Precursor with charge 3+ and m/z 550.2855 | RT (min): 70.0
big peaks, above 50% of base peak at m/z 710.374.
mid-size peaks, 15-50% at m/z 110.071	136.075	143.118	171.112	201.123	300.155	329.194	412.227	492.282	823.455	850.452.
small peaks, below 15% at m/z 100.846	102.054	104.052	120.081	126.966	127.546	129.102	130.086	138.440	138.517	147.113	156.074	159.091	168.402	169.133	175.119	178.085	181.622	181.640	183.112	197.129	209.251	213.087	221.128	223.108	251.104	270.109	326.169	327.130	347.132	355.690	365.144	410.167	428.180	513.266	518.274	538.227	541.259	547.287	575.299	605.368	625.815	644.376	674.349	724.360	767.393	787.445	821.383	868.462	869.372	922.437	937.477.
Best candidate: AVEVTGGPDIPFHPGR (0.99)
Monoisotopic mass: 1647.8369 Da
Intensity explained: 52%
Bond coverage: 9 of 15
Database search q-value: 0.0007
Measured neutral mass: 1647.835 Da
Cleavage: one end was not made by the enzyme
Annotated peaks:
- y1, 175.119
- y3, 329.194
- y6, 710.374
- y6^2, 355.690
- y7, 823.455
- y7^2, 412.227
- y9^2, 518.274
- y11^2, 575.299
- y12^2, 625.815
- b2, 171.112
- b3, 300.155
- a2, 143.118
- int(VT-18), 183.112
- int(VT), 201.123
- int(PD), 213.087
- int(GPD), 270.109
- int(PDI), 326.169
- int(GGPD), 327.130
- immonium E, 102.054
- immonium H, 110.071
- immonium F, 120.081

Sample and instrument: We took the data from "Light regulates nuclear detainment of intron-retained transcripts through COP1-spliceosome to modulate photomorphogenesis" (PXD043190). The sample originates from Arabidopsis thaliana. Immunoprecipitation of tagged DCS proteins, on-bead Lys-C/trypsin digestion, StageTip cleanup; Easy-nLC 1200 with a 35 cm C18 column, 75 min gradient; Orbitrap Eclipse DDA with HCD fragmentation and ion-trap MS2. Recorded for this sample: genotype: DCS2 overexpression (YFP tag); treatment: immunoprecipitation bait DCS2 (YFP tag). The digestion used trypsin. Fragmentation technique: HCD.